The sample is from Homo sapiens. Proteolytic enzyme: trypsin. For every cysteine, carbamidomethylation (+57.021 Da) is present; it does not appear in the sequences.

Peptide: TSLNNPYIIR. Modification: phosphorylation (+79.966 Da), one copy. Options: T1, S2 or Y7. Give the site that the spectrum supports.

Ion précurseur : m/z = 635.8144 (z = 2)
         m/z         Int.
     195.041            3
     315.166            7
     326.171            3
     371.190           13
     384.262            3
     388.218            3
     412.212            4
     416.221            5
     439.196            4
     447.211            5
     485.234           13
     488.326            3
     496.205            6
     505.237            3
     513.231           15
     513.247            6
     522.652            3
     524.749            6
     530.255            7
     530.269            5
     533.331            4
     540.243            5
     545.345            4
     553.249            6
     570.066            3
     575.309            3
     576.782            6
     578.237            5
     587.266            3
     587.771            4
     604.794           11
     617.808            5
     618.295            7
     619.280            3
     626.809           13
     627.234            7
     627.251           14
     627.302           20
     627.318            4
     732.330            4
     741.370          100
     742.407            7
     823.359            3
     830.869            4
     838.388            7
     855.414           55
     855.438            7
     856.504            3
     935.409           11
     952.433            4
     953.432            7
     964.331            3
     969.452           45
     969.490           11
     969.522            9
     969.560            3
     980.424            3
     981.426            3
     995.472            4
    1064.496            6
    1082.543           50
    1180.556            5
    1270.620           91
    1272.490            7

The evidence from y5 at 741.370, y6 at 855.414 and y8 at 1082.543 fits Y7 and not S2. Judged by y5 at 741.370, y6 at 855.414 and y8 at 1082.543, the fit is to Y7 and not to T1. The modification resides on Y7; written in full, TSLNNPY[Phospho]IIR.

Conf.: 99%
Peak identities: {"741.370": "y5", "371.190": "y5++", "855.414": "y6", "969.452": "y7", "485.234": "y7++", "1082.543": "y8", "416.221": "b4", "530.255": "b5", "627.302": "b6", "384.262": "y3-NH3", "838.388": "y6-NH3", "952.433": "y7-NH3", "576.782": "y9-NH3++", "513.231": "b5-NH3", "388.218": "a4", "626.809": "parent-H2O++", "1270.620": "parent", "315.166": "internal SLN"}